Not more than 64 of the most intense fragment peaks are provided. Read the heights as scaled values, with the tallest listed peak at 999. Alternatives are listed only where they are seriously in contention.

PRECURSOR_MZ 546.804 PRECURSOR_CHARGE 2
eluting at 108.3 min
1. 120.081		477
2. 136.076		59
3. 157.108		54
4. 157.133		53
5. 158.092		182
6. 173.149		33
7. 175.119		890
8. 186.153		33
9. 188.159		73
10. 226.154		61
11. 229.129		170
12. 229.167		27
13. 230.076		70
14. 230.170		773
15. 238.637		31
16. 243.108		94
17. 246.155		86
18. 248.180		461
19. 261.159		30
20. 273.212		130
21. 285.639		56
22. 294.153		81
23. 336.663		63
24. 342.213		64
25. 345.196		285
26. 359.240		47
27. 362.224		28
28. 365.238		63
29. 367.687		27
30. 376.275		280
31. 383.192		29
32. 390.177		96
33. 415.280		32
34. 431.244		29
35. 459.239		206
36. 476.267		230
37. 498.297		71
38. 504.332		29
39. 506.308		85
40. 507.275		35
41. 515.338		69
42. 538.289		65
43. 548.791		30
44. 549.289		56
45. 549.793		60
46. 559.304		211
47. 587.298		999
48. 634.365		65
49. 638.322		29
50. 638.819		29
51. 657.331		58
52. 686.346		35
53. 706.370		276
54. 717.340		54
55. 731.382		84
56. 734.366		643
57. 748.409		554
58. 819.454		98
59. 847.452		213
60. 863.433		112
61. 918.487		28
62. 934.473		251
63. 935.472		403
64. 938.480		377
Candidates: {"(tmt)-DNQFLAR": 0.99}
Modifications: a TMT 6/10/11-plex tag on the N-terminus
Calculated mass: 1091.5926 Da
Share of listed intensity explained: 66%
Bond coverage: 6 of 6
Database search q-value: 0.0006
Protein match: Nucleolar protein 14 (NOP14, P78316)
Residues: 810-816
Species: Homo sapiens
Observed mass: 1091.593 Da
Assignments:
| m/z | ion |
|---|---|
| 175.119 | y1 |
| 246.155 | y2 |
| 359.240 | y3 |
| 506.308 | y4 |
| 634.365 | y5 |
| 748.409 | y6 |
| 345.196 | b1 |
| 459.239 | b2 |
| 587.298 | b3 |
| 734.366 | b4 |
| 847.452 | b5 |
| 918.487 | b6 |
| 157.108 | y1-H2O |
| 158.092 | y1-NH3 |
| 229.129 | y2-NH3 |
| 342.213 | y3-NH3 |
| 731.382 | y6-NH3 |
| 717.340 | b4-NH3 |
| 431.244 | a2 |
| 559.304 | a3 |
| 706.370 | a4 |
| 819.454 | a5 |
| 538.289 | p-NH3^2 |
| 243.108 | internal-NQ |
| 261.159 | internal-FL |
| 390.177 | internal-NQF |
| 120.081 | imm. F |
| 230.170 | intact tag |

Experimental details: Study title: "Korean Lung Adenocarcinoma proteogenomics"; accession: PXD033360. The sample was prepared from Homo sapiens. Sample details: material: lung tissue; clinical group: never-smoker lung adenocarcinoma without EGFR or ALK alteration; extract: tryptic peptides, high-pH reversed-phase fraction, global proteome; fraction: 7. Proteins were subjected to digestion with trypsin. Note that the data were acquired on Q Exactive with HCD fragmentation.